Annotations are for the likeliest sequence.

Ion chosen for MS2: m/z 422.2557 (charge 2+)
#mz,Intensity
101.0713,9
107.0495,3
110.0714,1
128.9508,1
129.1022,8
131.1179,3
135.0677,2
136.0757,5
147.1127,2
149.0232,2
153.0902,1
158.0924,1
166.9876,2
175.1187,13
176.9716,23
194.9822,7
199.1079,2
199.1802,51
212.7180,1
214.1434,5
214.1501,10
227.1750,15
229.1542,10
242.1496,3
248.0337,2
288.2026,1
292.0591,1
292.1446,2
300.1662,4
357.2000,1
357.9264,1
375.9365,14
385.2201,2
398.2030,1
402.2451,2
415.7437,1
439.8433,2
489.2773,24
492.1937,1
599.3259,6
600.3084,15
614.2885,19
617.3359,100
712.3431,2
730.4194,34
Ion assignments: 175.1187 y1 +R | 288.2026 y2 +I | 402.2451 y3 +N | 489.2773 y4 +S | 617.3359 y5 +Q | 730.4194 y6 +L | 227.1750 b2 +IL | 158.0924 y1-NH3 | 385.2201 y3-NH3 | 599.3259 y5-H2O | 600.3084 y5-NH3 | 300.1662 y5-H2O^2 | 357.2000 y6-NH3^2 | 199.1802 a2 | 242.1496 internal-LQ | 101.0713 imm Q
Top hit: ILQSNIR - confident, 99%
Chemical formula: C36H66N12O11; Precursor mass error: -0.7 ppm; Matched intensity: 68%; Bonds covered: 6 of 6; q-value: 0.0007; Source protein: Sll1687 protein (sll1687, P73713); Residues: 865-871; Precursor neutral mass: 842.497 Da; Order taken from the database: none

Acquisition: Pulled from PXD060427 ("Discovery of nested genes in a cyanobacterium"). Material from Synechocystis sp. PCC 6803 was analysed. Recorded for this sample: strain: PCC 6803 wild type; material: cells; genotype: wild type carrying rhamnose-inducible FLAG-tagged protein plasmid; medium: CD medium, high-density cultivation; time: 24 h after rhamnose induction; extract: anti-FLAG co-immunoprecipitation eluate. Proteins were digested with trypsin. Mass spectrometer used: Q Exactive HF. These are deconvoluted peaks, so an ion of higher charge, the precursor included, can appear at its 1+ m/z.